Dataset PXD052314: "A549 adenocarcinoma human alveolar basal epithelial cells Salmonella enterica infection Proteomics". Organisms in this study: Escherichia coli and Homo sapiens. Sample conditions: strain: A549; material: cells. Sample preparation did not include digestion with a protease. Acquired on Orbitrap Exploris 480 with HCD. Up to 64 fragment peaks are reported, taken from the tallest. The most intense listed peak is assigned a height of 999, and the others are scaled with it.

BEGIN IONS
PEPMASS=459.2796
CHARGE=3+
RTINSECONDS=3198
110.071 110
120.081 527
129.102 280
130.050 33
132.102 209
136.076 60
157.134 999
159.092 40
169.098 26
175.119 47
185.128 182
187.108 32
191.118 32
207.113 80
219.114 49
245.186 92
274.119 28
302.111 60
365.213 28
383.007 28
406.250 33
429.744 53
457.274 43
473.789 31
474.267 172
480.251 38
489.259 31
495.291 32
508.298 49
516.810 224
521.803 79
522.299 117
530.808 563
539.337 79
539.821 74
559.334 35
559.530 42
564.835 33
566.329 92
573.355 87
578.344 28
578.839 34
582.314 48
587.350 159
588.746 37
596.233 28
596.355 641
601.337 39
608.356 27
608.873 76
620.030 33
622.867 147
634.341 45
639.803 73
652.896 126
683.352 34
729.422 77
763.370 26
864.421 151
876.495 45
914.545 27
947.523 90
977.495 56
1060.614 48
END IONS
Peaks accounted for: immonium F = 120.081, y1 = 132.102, a2 = 157.134, b2 = 185.128, int(FA-CO) = 191.118, int(FA) = 219.114, y2 = 245.186, b8++ = 457.274, b5-H2O = 508.298, b9-H2O++ = 521.803, b9-NH3++ = 522.299, b9++ = 530.808, y9++ = 539.337, b10++ = 566.329, y10++ = 596.355, b11++ = 622.867, y11++ = 652.896, b9 = 1060.614
Leading candidate: AINARKMKFALL
Chance of being right: 99%
PTMs: none; Error: +0.0 ppm; Intensity explained: 59%; Taxon: Homo sapiens; Order taken from the database: A4-K8